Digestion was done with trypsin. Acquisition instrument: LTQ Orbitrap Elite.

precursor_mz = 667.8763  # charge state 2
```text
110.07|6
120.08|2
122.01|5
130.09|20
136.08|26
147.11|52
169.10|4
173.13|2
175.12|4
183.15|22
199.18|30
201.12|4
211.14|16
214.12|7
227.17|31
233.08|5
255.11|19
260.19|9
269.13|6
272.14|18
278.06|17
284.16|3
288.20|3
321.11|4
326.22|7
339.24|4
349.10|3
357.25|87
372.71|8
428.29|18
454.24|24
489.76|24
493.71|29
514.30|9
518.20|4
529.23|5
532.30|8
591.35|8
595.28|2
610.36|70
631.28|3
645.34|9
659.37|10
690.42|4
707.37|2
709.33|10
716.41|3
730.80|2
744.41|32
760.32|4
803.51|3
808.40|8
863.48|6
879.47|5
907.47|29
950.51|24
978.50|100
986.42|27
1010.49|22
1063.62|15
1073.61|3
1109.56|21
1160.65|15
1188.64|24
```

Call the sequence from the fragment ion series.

The precursor's neutral mass is 1333.738 Da, given m/z 667.8763 and charge 2+.

y ions, from the C-terminus, starting at water plus a proton (19.018):
y1 147.11: +128.09 = K
y2 260.19: +113.08 = L/I
y3 357.25: +97.06 = P
y4 428.29: +71.04 = A
y5 591.35: +163.06 = Y
y6 690.42: +99.07 = V
y7 803.51: +113.09 = L/I
y9 1063.62: +260.11 = tentatively L/I + M(+15.99), or P + Y, order unknown
Between the last y ion and the whole peptide (MH+): 271.13 = tentatively D + R, order unknown

In the b series, reading runs from the N-terminus and begins at a proton (1.007):
b2 272.14: +271.13 = tentatively D + R, order unknown
b(n) 645.34: +373.20 = unidentified residues
b(n) 744.41: +99.07 = V
b(n) 907.47: +163.06 = Y
b(n) 978.50: +71.03 = A
b(n) 1188.64: +210.14 = tentatively L/I + P, order unknown
From the end of the b ladder to the whole peptide (MH+, less water): 128.09 = K

Partial sequence: (271.13 Da)(260.11 Da)LVYAPLK. Leu and Ile weigh the same, so both are written L.

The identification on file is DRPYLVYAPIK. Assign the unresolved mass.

- DR: calculated 271.128, observed 271.13
- PY: calculated 260.116, observed 260.11
Its calculated mass is 1333.739 Da, and the precursor gives 1333.738.

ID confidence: high, 99%
Labelled peaks: 130.09 y1-NH3; 136.08 immonium Y; 147.11 y1; 183.15 internal-PI-CO; 211.14 internal-PI; 255.11 b2-NH3; 260.19 y2; 272.14 b2; 339.24 y3-H2O; 357.25 y3; 372.71 b6++; 428.29 y4; 454.24 b7++; 489.76 b8++; 591.35 y5; 610.36 y10++; 645.34 b5; 659.37 p-NH3++; 690.42 y6; 707.37 internal-PYLVYA; 716.41 a6; 744.41 b6; 803.51 y7; 879.47 a7; 907.47 b7; 950.51 a8; 978.50 b8; 1063.62 y9; 1160.65 a10; 1188.64 b10